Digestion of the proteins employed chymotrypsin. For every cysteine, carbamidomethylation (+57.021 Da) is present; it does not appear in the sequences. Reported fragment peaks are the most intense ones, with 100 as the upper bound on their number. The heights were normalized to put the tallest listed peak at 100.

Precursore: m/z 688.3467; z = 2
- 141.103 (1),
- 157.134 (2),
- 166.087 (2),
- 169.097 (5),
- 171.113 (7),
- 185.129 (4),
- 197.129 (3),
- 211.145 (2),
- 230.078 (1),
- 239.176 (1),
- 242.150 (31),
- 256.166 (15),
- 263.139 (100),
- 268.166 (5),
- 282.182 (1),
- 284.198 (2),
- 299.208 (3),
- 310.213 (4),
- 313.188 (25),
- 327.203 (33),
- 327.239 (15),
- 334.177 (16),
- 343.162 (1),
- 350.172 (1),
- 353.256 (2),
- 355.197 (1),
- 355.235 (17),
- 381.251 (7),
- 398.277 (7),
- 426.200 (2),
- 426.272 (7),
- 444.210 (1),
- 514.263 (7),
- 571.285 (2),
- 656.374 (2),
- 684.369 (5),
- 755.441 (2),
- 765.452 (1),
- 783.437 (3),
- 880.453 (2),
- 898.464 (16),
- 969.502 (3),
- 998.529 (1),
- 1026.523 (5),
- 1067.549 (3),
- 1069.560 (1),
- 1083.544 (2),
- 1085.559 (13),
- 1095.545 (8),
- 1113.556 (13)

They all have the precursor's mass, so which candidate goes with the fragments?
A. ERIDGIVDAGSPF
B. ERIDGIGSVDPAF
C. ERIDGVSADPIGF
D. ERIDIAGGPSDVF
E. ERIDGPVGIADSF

Chosen: A (ERIDGIVDAGSPF). Matching the b and y ions to the spectrum gives 11 for A, 5 for B, 3 for C, 2 for D and 3 for E.

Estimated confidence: secure, 99%
Annotated peaks:
mz,ion
166.087,y1 +F
263.139,y2 +P
350.172,y3 +S
514.263,b4
571.285,b5 +G
684.369,b6 +I
783.437,b7 +V
898.464,b8 +D
969.502,b9 +A
1026.523,b10 +G
1113.556,b11 +S
334.177,b6-NH3²⁺
880.453,b8-H2O
1095.545,b11-H2O
656.374,a6
755.441,a7
998.529,a10
1085.559,a11
171.113,internal GI
343.162,internal VDAG